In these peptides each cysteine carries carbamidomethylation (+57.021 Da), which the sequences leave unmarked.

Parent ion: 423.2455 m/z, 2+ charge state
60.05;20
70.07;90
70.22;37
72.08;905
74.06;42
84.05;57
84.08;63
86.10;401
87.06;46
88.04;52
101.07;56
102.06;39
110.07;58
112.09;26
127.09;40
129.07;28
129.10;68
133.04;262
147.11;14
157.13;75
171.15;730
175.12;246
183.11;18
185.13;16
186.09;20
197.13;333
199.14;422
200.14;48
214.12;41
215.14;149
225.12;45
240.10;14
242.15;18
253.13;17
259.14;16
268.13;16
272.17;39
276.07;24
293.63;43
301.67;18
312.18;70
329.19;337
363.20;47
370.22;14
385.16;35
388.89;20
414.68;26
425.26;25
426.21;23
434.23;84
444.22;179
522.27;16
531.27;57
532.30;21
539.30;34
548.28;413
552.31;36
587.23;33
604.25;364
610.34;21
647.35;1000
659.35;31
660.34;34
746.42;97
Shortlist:
- VVVNASTR, 0.99
Modifications: none
Calculated mass: 844.4767 Da
Explained intensity: 55%
Backbone bonds with an ion: 6 of 7
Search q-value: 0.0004
Source protein: Aminomethyltransferase (gcvT, Q9HTX5)
Position in protein: 110-117
Stretches of unproven order: S6-T7
Annotated peaks:
60.05;20 immonium S
70.07;90 none
70.22;37 none
72.08;905 immonium V
74.06;42 immonium T
84.05;57 none
84.08;63 none
86.10;401 none
87.06;46 immonium N
88.04;52 none
101.07;56 none
102.06;39 none
110.07;58 none
112.09;26 immonium R-NH3
127.09;40 none
129.07;28 none
129.10;68 none
133.04;262 none
147.11;14 none
157.13;75 none
171.15;730 a2
175.12;246 y1
183.11;18 none
185.13;16 none
186.09;20 int. NA
197.13;333 none
199.14;422 b2
200.14;48 none
214.12;41 int. VN
215.14;149 none
225.12;45 none
240.10;14 none
242.15;18 none
253.13;17 none
259.14;16 y2-NH3
268.13;16 none
272.17;39 none
276.07;24 none
293.63;43 none
301.67;18 none
312.18;70 none
329.19;337 none
363.20;47 y3
370.22;14 none
385.16;35 none
388.89;20 none
414.68;26 none
425.26;25 none
426.21;23 none
434.23;84 y4
444.22;179 none
522.27;16 none
531.27;57 none
532.30;21 none
539.30;34 none
548.28;413 y5
552.31;36 b6-H2O
587.23;33 none
604.25;364 none
610.34;21 none
647.35;1000 y6
659.35;31 none
660.34;34 none
746.42;97 y7

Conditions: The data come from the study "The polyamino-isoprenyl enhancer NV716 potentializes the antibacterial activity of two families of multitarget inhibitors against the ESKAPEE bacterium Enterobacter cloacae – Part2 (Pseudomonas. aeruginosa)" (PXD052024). The sample was taken from Pseudomonas aeruginosa BWHPSA046. Recorded for this sample: strain: PAO1; material: total cell lysate; extract: streptavidin enrichment of desthiobiotin-clicked proteins. Proteolytic enzyme: trypsin. Spectra were acquired on Q Exactive Plus. These are deconvoluted peaks, so an ion of higher charge, the precursor included, can appear at its 1+ m/z.